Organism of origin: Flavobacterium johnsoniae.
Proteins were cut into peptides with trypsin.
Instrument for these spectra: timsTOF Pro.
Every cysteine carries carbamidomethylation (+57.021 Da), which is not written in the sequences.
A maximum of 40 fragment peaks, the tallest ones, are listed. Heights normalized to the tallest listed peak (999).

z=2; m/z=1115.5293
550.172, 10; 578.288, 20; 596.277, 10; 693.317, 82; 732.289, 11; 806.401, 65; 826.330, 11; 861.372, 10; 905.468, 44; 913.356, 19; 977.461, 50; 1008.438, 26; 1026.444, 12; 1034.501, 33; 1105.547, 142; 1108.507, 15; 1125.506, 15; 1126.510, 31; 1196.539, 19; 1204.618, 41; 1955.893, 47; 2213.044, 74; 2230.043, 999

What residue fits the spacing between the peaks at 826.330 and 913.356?
A residue mass of 87.032, that of serine (S), matches the observed gap of 87.026.

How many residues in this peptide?
It contains 20 residues.

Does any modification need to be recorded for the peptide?
Nope.

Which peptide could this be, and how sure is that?
LYFGDDDSLVAEVIDNTTSR [very strong]

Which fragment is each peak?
{"578.29": "y5", "693.32": "y6", "806.40": "y7", "905.47": "y8", "1034.50": "y9", "1105.55": "y10", "1204.62": "y11", "977.46": "y18(2+)", "596.28": "b5", "826.33": "b7", "913.36": "b8", "1026.44": "b9", "1125.51": "b10", "1196.54": "b11", "1008.44": "b9-18", "2230.04": "precursor"}

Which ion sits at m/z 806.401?
At m/z 806.401: y7, corresponding to the last 7 residues (IDNTTSR), charge 1+.